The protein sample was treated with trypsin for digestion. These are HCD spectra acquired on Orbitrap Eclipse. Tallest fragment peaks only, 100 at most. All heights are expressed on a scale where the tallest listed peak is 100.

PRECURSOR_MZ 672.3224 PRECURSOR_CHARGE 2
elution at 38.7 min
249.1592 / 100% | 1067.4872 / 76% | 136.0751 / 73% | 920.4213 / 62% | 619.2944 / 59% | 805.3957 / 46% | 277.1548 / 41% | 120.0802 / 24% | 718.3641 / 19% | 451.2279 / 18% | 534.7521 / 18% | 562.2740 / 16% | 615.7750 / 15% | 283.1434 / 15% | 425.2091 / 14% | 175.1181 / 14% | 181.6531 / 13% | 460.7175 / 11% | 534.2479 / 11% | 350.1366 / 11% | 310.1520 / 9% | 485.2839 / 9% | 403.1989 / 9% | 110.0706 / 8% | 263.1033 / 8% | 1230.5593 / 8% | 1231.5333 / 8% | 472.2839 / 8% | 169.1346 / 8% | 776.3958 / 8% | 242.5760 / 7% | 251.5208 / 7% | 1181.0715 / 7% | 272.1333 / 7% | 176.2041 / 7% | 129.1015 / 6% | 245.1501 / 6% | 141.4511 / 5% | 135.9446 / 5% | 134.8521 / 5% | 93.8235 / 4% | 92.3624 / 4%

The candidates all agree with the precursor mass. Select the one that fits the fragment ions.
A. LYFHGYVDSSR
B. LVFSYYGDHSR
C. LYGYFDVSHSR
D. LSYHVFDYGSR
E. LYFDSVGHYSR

Best fit: E
How many b and y ions match? 8 for A, 3 for B, 6 for C, 3 for D and 15 for E.

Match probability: 0.99
Assigned peaks:
| m/z | ion |
|---|---|
| 110.0706 | immonium H |
| 120.0802 | immonium F |
| 136.0751 | immonium Y |
| 175.1181 | y1 |
| 249.1592 | a2 |
| 263.1033 | int FD |
| 277.1548 | b2 |
| 310.1520 | y5++ |
| 350.1366 | int FDS |
| 403.1989 | y7++ |
| 425.2091 | y3 |
| 460.7175 | y8++ |
| 534.2479 | y9++ |
| 562.2740 | y4 |
| 615.7750 | y10++ |
| 619.2944 | y5 |
| 718.3641 | y6 |
| 805.3957 | y7 |
| 920.4213 | y8 |
| 1067.4872 | y9 |
| 1230.5593 | y10 |